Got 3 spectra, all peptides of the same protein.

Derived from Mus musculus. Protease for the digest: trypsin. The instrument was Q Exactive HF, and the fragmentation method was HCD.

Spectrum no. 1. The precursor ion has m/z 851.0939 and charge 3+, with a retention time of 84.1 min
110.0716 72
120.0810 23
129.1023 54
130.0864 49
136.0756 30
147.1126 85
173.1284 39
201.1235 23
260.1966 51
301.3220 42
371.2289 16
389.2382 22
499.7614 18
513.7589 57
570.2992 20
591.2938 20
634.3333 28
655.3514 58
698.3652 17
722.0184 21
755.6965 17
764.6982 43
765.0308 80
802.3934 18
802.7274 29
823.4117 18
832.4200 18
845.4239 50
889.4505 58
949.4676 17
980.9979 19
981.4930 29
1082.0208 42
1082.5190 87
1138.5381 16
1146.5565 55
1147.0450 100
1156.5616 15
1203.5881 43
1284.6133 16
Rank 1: RAQLADSFHLQQFFRDSDELK
How sure: 0.99
Runners-up: none close
Assigned peaks: imm. H = 110.0716, imm. F = 120.0810, y1-H2O = 129.1023, y1-NH3 = 130.0864, y1 = 147.1126, y2 = 260.1966, y3-H2O = 371.2289, y3 = 389.2382, b9++ = 513.7589, b10++ = 570.2992, y5 = 591.2938, b11++ = 634.3333, b6 = 655.3514, b12++ = 698.3652, y13-NH3++ = 823.4117, b14++ = 845.4239, b8 = 889.4505, b16++ = 980.9979, b16++ iso1 = 981.4930, b18++ = 1082.0208, b18++ iso1 = 1082.5190, y9-H2O = 1138.5381, b19++ = 1146.5565, y9 = 1156.5616, y10 = 1284.6133

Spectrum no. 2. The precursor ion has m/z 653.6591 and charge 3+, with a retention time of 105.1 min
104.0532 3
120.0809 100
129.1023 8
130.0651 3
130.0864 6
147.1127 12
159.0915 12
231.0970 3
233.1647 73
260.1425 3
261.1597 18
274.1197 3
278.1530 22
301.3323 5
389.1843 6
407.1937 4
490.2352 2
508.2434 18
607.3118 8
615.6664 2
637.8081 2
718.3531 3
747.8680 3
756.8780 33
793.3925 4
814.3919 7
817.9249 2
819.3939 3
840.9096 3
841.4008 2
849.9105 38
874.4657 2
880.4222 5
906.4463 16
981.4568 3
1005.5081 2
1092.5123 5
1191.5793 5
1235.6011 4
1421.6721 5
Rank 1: FLADFRDLTSWVTEMK
How sure: 0.99
Runners-up: none close
Assigned peaks: imm. M = 104.0532, imm. F = 120.0809, y1-H2O = 129.1023, y1-NH3 = 130.0864, y1 = 147.1127, imm. W = 159.0915, int. TE = 231.0970, a2 = 233.1647, y2-H2O = 260.1425, b2 = 261.1597, int. SW = 274.1197, y2 = 278.1530, y3-H2O = 389.1843, y3 = 407.1937, y4-H2O = 490.2352, y4 = 508.2434, y5 = 607.3118, y12-H2O++ = 747.8680, y12++ = 756.8780, y6 = 793.3925, y13++ = 814.3919, y14-H2O++ = 840.9096, y14++ = 849.9105, y7 = 880.4222, y15++ = 906.4463, y10-H2O = 1191.5793

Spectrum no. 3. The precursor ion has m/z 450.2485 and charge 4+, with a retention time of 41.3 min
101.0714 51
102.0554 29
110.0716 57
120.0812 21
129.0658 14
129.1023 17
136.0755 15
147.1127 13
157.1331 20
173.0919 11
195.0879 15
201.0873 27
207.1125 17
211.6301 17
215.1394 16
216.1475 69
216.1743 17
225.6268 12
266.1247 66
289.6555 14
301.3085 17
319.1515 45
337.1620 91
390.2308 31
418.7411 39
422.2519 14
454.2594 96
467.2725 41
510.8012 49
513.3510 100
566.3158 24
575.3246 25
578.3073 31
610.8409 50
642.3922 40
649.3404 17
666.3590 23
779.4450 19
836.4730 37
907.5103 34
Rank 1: HQALQAEIAGHEPRIK
How sure: 0.99
Runners-up: none close
Assigned peaks: imm. Q = 101.0714, imm. E = 102.0554, imm. H = 110.0716, int. AG = 129.0658, y1-H2O = 129.1023, y1 = 147.1127, int. AE-CO = 173.0919, int. GH = 195.0879, int. AE = 201.0873, b4++ = 225.6268, b2 = 266.1247, b5++ = 289.6555, b3-H2O = 319.1515, b3 = 337.1620, y6++ = 390.2308, y7++ = 418.7411, y8++ = 454.2594, y9++ = 510.8012, y4 = 513.3510, y10-H2O++ = 566.3158, y10++ = 575.3246, b5 = 578.3073, y11++ = 610.8409, y5 = 642.3922, b6 = 649.3404, y12-NH3++ = 666.3590, y6 = 779.4450, y7 = 836.4730, y8 = 907.5103

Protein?
Spectrin alpha chain, non-erythrocytic 1 (Sptan1, P16546).